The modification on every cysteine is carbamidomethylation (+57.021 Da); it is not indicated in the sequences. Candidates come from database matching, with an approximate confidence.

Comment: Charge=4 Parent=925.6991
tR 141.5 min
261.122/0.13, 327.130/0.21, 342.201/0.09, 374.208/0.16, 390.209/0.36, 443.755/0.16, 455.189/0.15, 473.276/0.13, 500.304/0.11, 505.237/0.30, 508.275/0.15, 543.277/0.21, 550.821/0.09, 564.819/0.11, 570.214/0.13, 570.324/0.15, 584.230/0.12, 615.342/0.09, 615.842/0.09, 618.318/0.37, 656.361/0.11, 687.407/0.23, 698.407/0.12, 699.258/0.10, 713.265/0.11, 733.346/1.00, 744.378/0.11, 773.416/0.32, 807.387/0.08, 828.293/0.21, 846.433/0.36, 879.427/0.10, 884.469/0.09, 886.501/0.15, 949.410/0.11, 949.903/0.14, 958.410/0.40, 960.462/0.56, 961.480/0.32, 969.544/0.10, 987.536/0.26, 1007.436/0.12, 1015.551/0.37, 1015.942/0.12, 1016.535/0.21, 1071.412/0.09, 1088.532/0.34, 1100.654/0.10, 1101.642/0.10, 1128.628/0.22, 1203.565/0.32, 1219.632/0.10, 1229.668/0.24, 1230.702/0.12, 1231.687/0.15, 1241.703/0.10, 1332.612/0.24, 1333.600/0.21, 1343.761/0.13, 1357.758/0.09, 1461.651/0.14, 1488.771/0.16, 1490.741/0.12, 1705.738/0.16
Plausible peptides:
1) TLPYLVSNVIELLDVDPNDQEEDGANIDLDSQR: near certain, 99%
Modified residues: none; Chemical formula: C158H251N41O61; Monoisotopic mass: 3698.7799 Da; Mass error: -3.4 ppm; Bonds covered: 16 of 32; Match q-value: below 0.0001; From protein: Proteasome (prosome, macropain) 26S subunit, ATPase 3 (Psmc3, A0A8C2QDK8); Precursor neutral mass: 3698.767 Da; Residues whose order the peaks leave open: T1-V6, S7-V9, L12-V15, P17-Q20, G24-A25, S31-R33
Peak identities:
* 390.209 = y3
* 505.237 = y4
* 618.318 = y5
* 733.346 = y6
* 846.433 = y7
* 960.462 = y8
* 1088.532 = y10
* 1203.565 = y11
* 1332.612 = y12
* 1461.651 = y13
* 958.410 = y17++
* 1015.942 = y18++
* 687.407 = b6
* 987.536 = b9
* 1100.654 = b10
* 1229.668 = b11
* 949.410 = y17-H2O++
* 949.903 = y17-NH3++
* 1007.436 = y18-NH3++
* 570.324 = b5-H2O
* 969.544 = b9-H2O
* 261.122 = PY internal
* 327.130 = DPN internal
* 342.201 = VIE internal
* 374.208 = LPY internal
* 455.189 = PNDQ internal
* 473.276 = PYLV internal
* 584.230 = PNDQE internal

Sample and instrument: Sample organism: Cricetulus griseus. Conditions of this sample: strain: CHO-K1 (monoclonal antibody producing); material: cells; medium: SFM-II; treatment: temperature shift to 31 °C. The enzyme used for digestion was trypsin. Which instrument and fragmentation? Orbitrap Eclipse and HCD.